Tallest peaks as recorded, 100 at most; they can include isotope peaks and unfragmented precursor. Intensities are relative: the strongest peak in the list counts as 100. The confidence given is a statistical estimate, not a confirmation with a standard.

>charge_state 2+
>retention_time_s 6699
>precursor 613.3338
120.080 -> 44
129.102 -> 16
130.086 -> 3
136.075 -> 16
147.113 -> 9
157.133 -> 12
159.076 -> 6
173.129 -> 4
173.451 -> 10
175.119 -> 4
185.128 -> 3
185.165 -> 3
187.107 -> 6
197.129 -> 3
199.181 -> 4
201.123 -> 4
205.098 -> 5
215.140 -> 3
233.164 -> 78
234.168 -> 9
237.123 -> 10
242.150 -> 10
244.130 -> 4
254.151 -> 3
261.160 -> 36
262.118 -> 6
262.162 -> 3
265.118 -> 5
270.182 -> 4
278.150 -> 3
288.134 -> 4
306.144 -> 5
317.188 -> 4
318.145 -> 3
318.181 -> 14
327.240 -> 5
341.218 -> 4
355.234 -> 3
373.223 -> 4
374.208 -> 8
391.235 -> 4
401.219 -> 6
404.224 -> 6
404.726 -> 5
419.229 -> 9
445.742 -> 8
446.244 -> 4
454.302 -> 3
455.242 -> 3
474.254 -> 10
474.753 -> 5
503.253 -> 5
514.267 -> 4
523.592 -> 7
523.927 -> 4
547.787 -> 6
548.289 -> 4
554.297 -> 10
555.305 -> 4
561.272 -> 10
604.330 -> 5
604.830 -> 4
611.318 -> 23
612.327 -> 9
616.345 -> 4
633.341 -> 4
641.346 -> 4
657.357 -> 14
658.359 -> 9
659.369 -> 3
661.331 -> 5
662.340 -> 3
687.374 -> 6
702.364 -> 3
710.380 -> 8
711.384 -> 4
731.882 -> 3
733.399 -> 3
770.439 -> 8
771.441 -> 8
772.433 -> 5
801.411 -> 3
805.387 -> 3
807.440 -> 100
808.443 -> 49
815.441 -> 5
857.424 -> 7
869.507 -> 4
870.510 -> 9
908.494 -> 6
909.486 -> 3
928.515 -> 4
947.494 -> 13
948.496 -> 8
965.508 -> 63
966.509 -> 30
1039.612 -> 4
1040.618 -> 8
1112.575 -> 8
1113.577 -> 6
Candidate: LFGTPVGPYFK (95%)
PTMs: none
Share of listed intensity explained: 71%
Bonds covered: 8 of 10
Protein match: branched-chain-amino-acid transaminase (ABID13_002508, A0A3E2VCK1)
Protein positions: 149-159
Ions assigned: 147.113 = y1; 554.297 = y4; 611.318 = y5; 710.380 = y6; 807.440 = y7; 404.224 = y7^2; 908.494 = y8; 965.508 = y9; 1112.575 = y10; 261.160 = b2; 318.181 = b3; 419.229 = b4; 129.102 = y1-18; 130.086 = y1-17; 445.742 = y8-18^2; 947.494 = y9-18; 474.254 = y9-18^2; 547.787 = y10-18^2; 401.219 = b4-18; 233.164 = a2; 391.235 = a4; 604.330 = precursor-18^2; 159.076 = internal-GT; 197.129 = internal-PV; 205.098 = internal-FG; 254.151 = internal-PVG; 288.134 = internal-FGT-18; 306.144 = internal-FGT; 318.145 = internal-GPY; 514.267 = internal-PVGPY; 661.331 = internal-PVGPYF; 120.080 = imm. F; 136.075 = imm. Y; 234.168 = a2+i; 262.162 = b2+i; 404.726 = y7^2+i; 446.244 = y8-18^2+i; 474.753 = y9-18^2+i; 548.289 = y10-18^2+i; 555.305 = y4+i; 604.830 = precursor-18^2+i; 612.327 = y5+i; 662.340 = internal-PVGPYF+i; 711.384 = y6+i; 808.443 = y7+i; 948.496 = y9-18+i; 966.509 = y9+i; 1113.577 = y10+i

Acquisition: Experimental condition: material: cell lysate; treatment: vehicle (DMSO); time: 4 h. Digest: trypsin. Instrument used: Orbitrap Fusion.